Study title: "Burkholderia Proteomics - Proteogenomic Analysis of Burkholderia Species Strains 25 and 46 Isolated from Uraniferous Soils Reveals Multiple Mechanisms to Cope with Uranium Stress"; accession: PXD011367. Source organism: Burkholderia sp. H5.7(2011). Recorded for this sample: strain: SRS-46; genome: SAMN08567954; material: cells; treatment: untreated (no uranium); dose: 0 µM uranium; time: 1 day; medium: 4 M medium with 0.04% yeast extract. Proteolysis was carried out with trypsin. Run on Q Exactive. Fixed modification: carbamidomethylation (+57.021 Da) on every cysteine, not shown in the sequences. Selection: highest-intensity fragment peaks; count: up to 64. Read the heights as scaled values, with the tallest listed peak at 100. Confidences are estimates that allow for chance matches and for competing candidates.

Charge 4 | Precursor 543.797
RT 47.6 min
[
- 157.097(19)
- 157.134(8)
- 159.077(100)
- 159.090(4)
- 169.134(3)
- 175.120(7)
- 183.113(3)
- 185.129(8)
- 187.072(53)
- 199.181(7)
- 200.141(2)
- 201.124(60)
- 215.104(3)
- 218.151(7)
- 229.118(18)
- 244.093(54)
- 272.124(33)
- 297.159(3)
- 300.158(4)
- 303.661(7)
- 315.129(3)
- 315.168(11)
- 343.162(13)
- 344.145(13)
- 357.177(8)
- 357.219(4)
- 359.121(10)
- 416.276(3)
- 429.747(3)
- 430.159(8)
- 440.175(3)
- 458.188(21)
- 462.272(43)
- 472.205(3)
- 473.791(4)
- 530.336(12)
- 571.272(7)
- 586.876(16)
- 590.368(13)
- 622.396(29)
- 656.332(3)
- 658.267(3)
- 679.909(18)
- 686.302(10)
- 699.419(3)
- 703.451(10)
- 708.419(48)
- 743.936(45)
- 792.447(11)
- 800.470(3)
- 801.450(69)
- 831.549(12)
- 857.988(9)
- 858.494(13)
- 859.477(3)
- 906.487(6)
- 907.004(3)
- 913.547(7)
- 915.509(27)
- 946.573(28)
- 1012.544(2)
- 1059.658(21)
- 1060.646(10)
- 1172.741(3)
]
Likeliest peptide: DAGVDIDAGDALIDKIKPFAK [99%]
Calculated mass: 2171.1474 Da | Cleavages seen: 18 of 20 | Order not fixed by the main ion series: D1-A2, A20-K21
Identified fragments:
- 157.097: internal GV
- 157.134: internal AL-CO
- 159.077: a2
- 183.113: y3++
- 185.129: internal AL
- 187.072: b2
- 200.141: y2-H2O
- 201.124: y2-NH3
- 215.104: internal VD
- 218.151: y2
- 229.118: internal DI
- 244.093: b3
- 272.124: internal GVD
- 300.158: internal IDA
- 315.129: internal AGDA
- 315.168: a4
- 343.162: b4
- 344.145: internal DID
- 357.177: internal IDAG
- 359.121: internal DAGD
- 416.276: y7++
- 440.175: b5-H2O
- 458.188: b5
- 462.272: y4
- 473.791: y8++
- 530.336: y9++
- 571.272: b6
- 586.876: y10++
- 590.368: y5
- 622.396: y11++
- 679.909: y12++
- 686.302: b7
- 699.419: y13-H2O++
- 703.451: y6
- 708.419: y13++
- 743.936: y14++
- 792.447: y15-H2O++
- 801.450: y15++
- 831.549: y7
- 857.988: y16++
- 858.494: y16++ isotope
- 915.509: y17++
- 946.573: y8
- 1059.658: y9
- 1172.741: y10